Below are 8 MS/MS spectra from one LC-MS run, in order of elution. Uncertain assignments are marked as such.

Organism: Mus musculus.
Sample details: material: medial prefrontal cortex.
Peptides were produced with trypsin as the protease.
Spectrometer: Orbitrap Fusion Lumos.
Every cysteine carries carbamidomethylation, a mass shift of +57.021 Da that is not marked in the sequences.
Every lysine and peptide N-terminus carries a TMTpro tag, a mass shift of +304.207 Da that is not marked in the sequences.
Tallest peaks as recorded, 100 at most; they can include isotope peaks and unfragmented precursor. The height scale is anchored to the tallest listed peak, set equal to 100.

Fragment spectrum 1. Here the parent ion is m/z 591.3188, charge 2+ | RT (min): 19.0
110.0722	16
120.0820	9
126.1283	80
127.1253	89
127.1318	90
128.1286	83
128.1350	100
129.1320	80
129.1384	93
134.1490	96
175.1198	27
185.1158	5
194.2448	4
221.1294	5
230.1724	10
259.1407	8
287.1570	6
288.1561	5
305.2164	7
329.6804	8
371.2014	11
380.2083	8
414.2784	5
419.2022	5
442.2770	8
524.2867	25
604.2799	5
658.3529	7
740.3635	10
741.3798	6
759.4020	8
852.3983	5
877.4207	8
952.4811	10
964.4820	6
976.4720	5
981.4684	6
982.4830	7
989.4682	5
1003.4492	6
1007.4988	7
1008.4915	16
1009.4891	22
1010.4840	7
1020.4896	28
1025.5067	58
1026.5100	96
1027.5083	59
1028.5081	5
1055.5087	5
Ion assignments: y1 (175.1198), y4 (524.2867), y6 (740.3635), b1 (442.2770), b3 (658.3529), b4 (759.4020), b4²⁺ (380.2083), y2-NH3 (259.1407), b4-H2O²⁺ (371.2014), a1 (414.2784), Imm-H (110.0722), Imm-F (120.0820), tag ion (305.2164), tag reporter (126.1283), tag reporter (127.1253), tag reporter (127.1318), tag reporter (128.1286), tag reporter (128.1350), tag reporter (129.1320), tag reporter (129.1384), tag reporter (134.1490)
Best candidate: HSETFTR [35%] / other [65%]

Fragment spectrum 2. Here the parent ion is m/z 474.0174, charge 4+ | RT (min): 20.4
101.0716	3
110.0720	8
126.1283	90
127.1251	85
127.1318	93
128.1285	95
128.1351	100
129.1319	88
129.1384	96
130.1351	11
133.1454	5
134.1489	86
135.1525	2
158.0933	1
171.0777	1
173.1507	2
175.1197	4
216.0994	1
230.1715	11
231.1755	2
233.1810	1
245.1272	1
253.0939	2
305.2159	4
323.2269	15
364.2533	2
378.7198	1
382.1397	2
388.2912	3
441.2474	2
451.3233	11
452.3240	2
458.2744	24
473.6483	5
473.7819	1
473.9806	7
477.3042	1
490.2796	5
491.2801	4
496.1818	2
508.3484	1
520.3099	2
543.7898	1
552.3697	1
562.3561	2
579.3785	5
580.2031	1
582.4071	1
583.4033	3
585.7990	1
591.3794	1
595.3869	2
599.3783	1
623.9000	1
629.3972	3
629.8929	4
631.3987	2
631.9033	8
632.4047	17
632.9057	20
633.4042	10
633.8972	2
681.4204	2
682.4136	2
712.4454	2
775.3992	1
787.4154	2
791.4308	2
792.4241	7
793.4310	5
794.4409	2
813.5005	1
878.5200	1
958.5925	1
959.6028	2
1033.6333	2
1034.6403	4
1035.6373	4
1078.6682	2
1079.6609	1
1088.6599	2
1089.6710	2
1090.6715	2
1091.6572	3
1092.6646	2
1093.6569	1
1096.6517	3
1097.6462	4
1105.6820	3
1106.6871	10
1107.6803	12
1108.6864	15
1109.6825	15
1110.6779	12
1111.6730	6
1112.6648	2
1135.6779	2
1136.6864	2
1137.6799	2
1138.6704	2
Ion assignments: no assignments
Best candidate: none found

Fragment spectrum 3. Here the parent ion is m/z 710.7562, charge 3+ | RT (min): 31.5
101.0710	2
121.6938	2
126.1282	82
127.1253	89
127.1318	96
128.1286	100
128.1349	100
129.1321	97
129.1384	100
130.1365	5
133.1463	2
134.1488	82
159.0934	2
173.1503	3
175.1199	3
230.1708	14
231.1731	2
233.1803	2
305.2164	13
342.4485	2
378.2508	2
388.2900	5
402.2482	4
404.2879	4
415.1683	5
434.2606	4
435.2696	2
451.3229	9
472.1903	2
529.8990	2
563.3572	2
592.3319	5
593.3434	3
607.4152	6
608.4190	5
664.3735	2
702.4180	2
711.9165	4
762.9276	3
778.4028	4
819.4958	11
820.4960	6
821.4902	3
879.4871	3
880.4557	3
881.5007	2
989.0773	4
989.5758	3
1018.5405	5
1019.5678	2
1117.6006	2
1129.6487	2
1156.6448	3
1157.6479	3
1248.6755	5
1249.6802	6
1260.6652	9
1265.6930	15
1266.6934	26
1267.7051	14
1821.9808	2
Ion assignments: y1 (451.3229), y3 (607.4152), y5 (819.4958), b1 (434.2606), b3 (592.3319), Imm-W (159.0934), tag ion (305.2164), tag reporter (126.1282), tag reporter (127.1253), tag reporter (127.1318), tag reporter (128.1286), tag reporter (128.1349), tag reporter (129.1321), tag reporter (129.1384), tag reporter (130.1365), tag reporter (133.1463), tag reporter (134.1488), y3 M+1 (608.4190), y5 M+1 (820.4960)
Best candidate: ESAWTKPDGVK [85%] / other [15%]
Modifications: only the fixed ones
Elemental formula: C78[13C]21H159N17[15N]6O27
Backbone bonds with an ion: 5 of 10
Source protein: Transcription elongation regulator 1 (Tcerg1, Q8CGF7)
Order taken from the database: S2-A3, W4-K6, P7-D8, G9-V10

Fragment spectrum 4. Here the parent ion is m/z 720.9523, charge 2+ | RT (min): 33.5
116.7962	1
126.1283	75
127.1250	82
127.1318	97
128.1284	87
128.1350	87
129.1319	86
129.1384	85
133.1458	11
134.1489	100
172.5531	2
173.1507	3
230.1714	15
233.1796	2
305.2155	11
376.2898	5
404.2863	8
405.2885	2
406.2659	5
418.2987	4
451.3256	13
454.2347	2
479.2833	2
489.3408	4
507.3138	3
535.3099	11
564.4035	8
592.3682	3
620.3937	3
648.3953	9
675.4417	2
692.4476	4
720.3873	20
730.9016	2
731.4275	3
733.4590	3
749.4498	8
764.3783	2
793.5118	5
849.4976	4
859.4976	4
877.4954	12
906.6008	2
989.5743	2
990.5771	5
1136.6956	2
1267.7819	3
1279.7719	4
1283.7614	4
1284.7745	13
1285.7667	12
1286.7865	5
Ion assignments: y1 (451.3256), y2 (564.4035), y4 (793.5118), y5 (906.6008), b1 (406.2659), b2 (535.3099), b3 (648.3953), b4 (749.4498), b5 (877.4954), b6 (990.5771), y3-NH3 (675.4417), b4-H2O (731.4275), b5-H2O (859.4976), a2 (507.3138), a3 (620.3937), tag ion (305.2155), tag reporter (126.1283), tag reporter (127.1250), tag reporter (127.1318), tag reporter (128.1284), tag reporter (128.1350), tag reporter (129.1319), tag reporter (129.1384), tag reporter (133.1458), tag reporter (134.1489)
Best candidate: TELTQIK [80%] / other [20%]

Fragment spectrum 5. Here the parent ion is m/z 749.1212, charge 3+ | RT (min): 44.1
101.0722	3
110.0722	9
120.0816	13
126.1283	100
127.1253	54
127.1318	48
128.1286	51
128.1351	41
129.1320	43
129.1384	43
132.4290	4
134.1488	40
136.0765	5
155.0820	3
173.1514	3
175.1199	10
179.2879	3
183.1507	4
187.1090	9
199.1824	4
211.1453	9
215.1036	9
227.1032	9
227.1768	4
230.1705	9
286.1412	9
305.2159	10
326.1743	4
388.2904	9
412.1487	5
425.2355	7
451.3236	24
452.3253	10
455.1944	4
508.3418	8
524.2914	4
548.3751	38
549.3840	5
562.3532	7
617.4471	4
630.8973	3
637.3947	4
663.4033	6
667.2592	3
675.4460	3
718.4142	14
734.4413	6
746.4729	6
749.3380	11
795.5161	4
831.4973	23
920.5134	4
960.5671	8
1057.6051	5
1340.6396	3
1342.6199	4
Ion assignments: no assignments
Best candidate: unidentified

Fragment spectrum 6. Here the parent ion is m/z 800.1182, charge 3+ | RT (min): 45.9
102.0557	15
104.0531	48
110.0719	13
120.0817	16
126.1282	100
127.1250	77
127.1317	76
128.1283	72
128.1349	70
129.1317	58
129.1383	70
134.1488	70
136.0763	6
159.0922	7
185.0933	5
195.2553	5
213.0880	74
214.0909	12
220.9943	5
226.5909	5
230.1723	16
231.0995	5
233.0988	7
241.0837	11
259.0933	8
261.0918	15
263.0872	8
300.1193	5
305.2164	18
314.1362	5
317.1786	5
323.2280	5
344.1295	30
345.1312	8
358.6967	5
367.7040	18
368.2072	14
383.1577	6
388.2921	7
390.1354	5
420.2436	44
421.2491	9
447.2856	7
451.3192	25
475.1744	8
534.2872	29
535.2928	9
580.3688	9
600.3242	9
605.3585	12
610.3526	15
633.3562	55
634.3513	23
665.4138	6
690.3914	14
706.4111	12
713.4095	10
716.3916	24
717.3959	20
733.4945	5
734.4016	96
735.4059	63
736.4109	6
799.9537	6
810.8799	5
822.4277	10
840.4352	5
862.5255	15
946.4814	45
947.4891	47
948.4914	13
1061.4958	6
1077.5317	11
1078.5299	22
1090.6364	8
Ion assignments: no assignments
Best candidate: unidentified

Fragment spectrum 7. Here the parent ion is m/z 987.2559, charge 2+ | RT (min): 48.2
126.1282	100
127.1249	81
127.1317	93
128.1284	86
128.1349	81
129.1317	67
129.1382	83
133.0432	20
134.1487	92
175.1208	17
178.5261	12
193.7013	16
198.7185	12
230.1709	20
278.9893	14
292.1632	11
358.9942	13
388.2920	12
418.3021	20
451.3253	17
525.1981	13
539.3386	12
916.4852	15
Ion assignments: no assignments
Best candidate: no peptide assigned

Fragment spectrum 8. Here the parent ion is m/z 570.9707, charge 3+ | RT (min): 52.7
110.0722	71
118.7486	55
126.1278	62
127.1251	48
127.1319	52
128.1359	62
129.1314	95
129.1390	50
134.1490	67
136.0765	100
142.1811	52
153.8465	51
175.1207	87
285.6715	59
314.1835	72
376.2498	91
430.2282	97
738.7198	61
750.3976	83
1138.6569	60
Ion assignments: no assignments
Best candidate: unassigned